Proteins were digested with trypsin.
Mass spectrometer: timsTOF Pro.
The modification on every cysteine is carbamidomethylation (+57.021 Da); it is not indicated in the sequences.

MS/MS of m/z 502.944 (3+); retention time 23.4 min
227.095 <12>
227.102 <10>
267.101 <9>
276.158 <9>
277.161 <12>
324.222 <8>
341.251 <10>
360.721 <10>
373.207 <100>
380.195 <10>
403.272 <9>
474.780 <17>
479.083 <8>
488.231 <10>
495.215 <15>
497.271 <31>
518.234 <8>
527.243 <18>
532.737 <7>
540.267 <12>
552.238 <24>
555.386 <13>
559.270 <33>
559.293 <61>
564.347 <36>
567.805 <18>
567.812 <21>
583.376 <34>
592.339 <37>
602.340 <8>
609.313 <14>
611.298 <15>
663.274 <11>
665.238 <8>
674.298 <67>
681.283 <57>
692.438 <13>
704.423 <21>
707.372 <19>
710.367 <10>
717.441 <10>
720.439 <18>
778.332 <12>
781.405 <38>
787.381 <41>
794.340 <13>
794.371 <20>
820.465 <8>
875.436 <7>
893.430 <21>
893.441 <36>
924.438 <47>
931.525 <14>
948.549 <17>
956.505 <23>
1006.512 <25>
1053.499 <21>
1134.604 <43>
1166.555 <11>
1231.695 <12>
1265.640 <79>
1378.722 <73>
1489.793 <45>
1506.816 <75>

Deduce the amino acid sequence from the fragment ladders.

The precursor sits at m/z 502.944 with charge 3+, so the neutral mass is 1505.810 Da.

From the C-terminus, the y series, with water plus one proton (19.018) as its origin:
y2 276.158: +257.140 = a gap, perhaps E + K, or R + T
y3 373.207: +97.049 = P
y4 488.231: +115.024 = D
y5 559.270: +71.039 = A
y6 674.298: +115.028 = D
y7 787.381: +113.083 = L/I
y8 924.438: +137.057 = H
y9 1053.499: +129.061 = E
y11 1265.640: +212.141 = a gap, perhaps L/I + V
y12 1378.722: +113.082 = L/I
Beyond the last y ion, up to the whole peptide (MH+): 128.10 = K

For the b series, read from the N-terminus and start from a proton (1.007):
b ion 341.251: +340.244 = a gap (residues unknown)
b ion 583.376: +242.125 = a gap, perhaps E + L/I, or K + N
b ion 720.439: +137.063 = H
b ion 948.549: +228.110 = a gap, perhaps D + L/I, or E + V, or M + P
b ion 1134.604: +186.055 = a gap, perhaps A + D, or E + G
Last b -> MH+ - H2O (whole peptide): 354.20 = a gap (residues unknown)

The complement of y 1265.640 lies 99.07 from b 341.251: V
The complement of y 1053.499 lies 113.07 from b 341.251: L/I

That gives KLVLEHLDADP[gap 257.140]; these steps do not settle the rest. L = Leu or Ile.

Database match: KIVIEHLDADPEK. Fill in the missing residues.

- EK: calculated 257.138, observed 257.140
Peptide mass: 1505.809 Da (calculated).

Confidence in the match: confident, 99%
Ions assigned: y3 = 373.207; y11 = 1265.640; parent = 1506.816; y12 = 1378.722; y6 = 674.298; b10-NH3++ = 559.293; y8 = 924.438; b10 = 1134.604; y7 = 787.381; b5 = 583.376; y5 = 559.270; parent-NH3+++ = 497.271; y9 = 1053.499; b10++ = 567.812; y9++ = 527.243; b6 = 720.439; b8 = 948.549; b8++ = 474.780; int EHLD = 495.215; b8-NH3 = 931.525; a5 = 555.386; y10 = 1166.555; b3 = 341.251; int IEH = 380.195; b6++ = 360.721; y4 = 488.231; int PE = 227.102; y2 = 276.158; y9-H2O++ = 518.234; b3-NH3 = 324.222